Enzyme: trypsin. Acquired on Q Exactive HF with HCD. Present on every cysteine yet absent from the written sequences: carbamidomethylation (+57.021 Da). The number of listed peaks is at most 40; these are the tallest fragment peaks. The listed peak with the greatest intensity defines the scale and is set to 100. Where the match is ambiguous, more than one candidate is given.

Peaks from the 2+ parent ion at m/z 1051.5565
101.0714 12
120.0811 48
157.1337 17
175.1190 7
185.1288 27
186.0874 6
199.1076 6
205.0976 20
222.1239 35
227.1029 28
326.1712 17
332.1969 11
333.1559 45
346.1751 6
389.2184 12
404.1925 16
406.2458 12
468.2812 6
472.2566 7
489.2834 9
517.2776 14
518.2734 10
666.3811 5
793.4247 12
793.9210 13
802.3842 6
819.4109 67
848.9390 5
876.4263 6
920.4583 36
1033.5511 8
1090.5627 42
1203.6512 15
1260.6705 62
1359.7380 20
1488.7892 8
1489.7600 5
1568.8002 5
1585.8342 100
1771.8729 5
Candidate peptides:
* AIFGQPEVGLGITPGFGGTQR (confidence 0.99)
Mods: none
Calculated monoisotopic mass: 2101.0956 Da
Mass error: +1.3 ppm
Backbone bonds with an ion: 14 of 20
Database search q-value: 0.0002
Measured neutral mass: 2101.098 Da
Cleavage: one end was not made by the enzyme
Residues the ladder does not order: A1-I2, P14-F16, G17-Q20
Assigned peaks:
101.0714 12 imm Q
120.0811 48 imm F
157.1337 17 a2
175.1190 7 y1
185.1288 27 b2
186.0874 6 internal-GQ
199.1076 6 internal-TP
205.0976 20 internal-FG
222.1239 35 ?
227.1029 28 internal-PE
326.1712 17 internal-PEV
332.1969 11 b3
333.1559 45 internal-FGQ
346.1751 6 ?
389.2184 12 b4
404.1925 16 ?
406.2458 12 ?
468.2812 6 ?
472.2566 7 ?
489.2834 9 a5
517.2776 14 b5
518.2734 10 y5
666.3811 5 ?
793.4247 12 y16 2+
793.9210 13 y16 2+ isotope
802.3842 6 y8-NH3
819.4109 67 y8
848.9390 5 y17-NH3 2+
876.4263 6 ?
920.4583 36 y9
1033.5511 8 y10
1090.5627 42 y11
1203.6512 15 y12
1260.6705 62 y13
1359.7380 20 y14
1488.7892 8 y15
1489.7600 5 ?
1568.8002 5 y16-NH3
1585.8342 100 y16
1771.8729 5 ?